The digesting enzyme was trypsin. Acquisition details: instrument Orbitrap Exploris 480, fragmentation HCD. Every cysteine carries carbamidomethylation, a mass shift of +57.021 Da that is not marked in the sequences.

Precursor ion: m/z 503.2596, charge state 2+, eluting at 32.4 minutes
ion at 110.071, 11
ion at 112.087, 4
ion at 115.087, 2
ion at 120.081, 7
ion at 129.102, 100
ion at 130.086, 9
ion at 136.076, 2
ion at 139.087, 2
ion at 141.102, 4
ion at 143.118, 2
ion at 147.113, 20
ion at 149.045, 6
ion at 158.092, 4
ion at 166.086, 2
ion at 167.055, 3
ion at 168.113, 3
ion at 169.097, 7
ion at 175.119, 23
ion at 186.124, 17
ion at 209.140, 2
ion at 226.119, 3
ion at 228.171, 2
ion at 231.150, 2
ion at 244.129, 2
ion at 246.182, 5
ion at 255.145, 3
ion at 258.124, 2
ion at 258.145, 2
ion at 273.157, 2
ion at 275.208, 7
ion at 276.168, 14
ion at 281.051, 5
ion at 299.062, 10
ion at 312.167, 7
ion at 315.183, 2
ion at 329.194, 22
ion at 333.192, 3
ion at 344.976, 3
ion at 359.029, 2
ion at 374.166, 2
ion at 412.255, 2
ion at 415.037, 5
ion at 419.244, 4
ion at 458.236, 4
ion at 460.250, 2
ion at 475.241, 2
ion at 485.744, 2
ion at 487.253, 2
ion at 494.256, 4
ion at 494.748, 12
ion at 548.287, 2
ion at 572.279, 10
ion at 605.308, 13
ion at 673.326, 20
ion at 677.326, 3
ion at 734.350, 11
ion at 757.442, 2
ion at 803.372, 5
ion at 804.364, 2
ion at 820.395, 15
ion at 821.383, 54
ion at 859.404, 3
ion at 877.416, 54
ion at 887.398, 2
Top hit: KGFTNEPGR
Certainty: confident
Precursor mass error: +0.7 ppm; Matched intensity: 41%; Neutral mass: 1004.505 Da; Peptide ends: one end was not made by the enzyme; Order not fixed by the main ion series: P7-G8
Peak annotations: 112.09 (Imm-R-NH3), 120.08 (Imm-F), 158.09 (y1-NH3), 168.11 (b2-H2O), 169.10 (b2-NH3), 175.12 (y1), 186.12 (b2), 312.17 (y3-NH3), 315.18 (b3-H2O), 329.19 (y3), 333.19 (b3), 458.24 (y4), 494.26 (parent-H2O^2), 494.75 (parent-NH3^2), 548.29 (b5), 572.28 (y5), 673.33 (y6), 677.33 (b6), 803.37 (y7-NH3), 820.40 (y7), 859.40 (y8-H2O), 877.42 (y8)